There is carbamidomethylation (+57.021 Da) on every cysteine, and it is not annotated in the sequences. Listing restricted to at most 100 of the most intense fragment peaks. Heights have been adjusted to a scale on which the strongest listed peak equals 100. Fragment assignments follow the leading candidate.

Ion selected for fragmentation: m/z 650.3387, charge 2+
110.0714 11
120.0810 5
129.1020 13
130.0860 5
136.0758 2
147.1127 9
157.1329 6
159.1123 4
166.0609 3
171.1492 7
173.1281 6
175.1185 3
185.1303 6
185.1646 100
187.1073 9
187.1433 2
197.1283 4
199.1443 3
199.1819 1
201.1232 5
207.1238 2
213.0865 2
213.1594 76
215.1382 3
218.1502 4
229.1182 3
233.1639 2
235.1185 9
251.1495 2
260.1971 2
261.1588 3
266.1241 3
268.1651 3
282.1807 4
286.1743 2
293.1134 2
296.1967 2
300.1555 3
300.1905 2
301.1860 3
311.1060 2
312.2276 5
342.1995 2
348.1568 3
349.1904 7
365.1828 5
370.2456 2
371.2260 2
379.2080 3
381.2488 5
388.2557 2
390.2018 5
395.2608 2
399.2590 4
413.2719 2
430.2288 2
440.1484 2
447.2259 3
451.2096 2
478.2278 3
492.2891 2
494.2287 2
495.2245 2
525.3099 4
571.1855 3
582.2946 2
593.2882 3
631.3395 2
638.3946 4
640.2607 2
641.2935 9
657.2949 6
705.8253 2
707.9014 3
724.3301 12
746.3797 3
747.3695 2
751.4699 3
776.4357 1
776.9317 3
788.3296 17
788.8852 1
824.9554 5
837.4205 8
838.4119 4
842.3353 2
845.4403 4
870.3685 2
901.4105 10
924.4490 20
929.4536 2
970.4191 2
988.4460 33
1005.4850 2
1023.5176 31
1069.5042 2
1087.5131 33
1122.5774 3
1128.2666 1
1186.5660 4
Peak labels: y1-H2O at 129.1020; y1-NH3 at 130.0860; Y immonium at 136.0758; y1 at 147.1127; internal-VS-CO at 159.1123; internal-VV-CO at 171.1492; a2 at 185.1646; internal-VS at 187.1073; internal-VV at 199.1443; y2-NH3 at 201.1232; b2 at 213.1594; y2 at 218.1502; internal-VVS-H2O at 268.1651; internal-VSL-H2O at 282.1807; internal-VVS at 286.1743; internal-YE at 293.1134; internal-VSL at 300.1905; y3-CH4SO at 301.1860; b3 at 312.2276; y3-NH3 at 348.1568; y3 at 365.1828; b4-H2O at 381.2488; b4 at 399.2590; y4-CH4SO at 430.2288; internal-YEM[Oxidation] at 440.1484; y7++ at 451.2096; y4 at 494.2287; internal-SLMY at 495.2245; internal-MYEM[Oxidation] at 571.1855; y5-CH4SO at 593.2882; y5-NH3 at 640.2607; y5 at 657.2949; y6-CH4SO at 724.3301; y6 at 788.3296; y7-CH4SO at 837.4205; y7 at 901.4105; y8-CH4SO at 924.4490; y8 at 988.4460; y9-CH4SO at 1023.5176; y9-H2O at 1069.5042; y9 at 1087.5131; y10-CH4SO at 1122.5774
Best match: IVVSLMYEM[Oxidation]AK [toss-up, 55%]; IVVSLM[Oxidation]YEMAK [toss-up, 40%]
Protein match: Acetyl-CoA acetyltransferase (HMP0721_1667, E6MHW2); Taxon: Pseudoramibacter alactolyticus

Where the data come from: Species in the dataset: Anaerostipes caccae and Pseudoramibacter alactolyticus. Experimental condition: material: cells; time: mid-exponential phase. The sample was digested using trypsin. MS2 spectra: HCD, acquired on Q Exactive.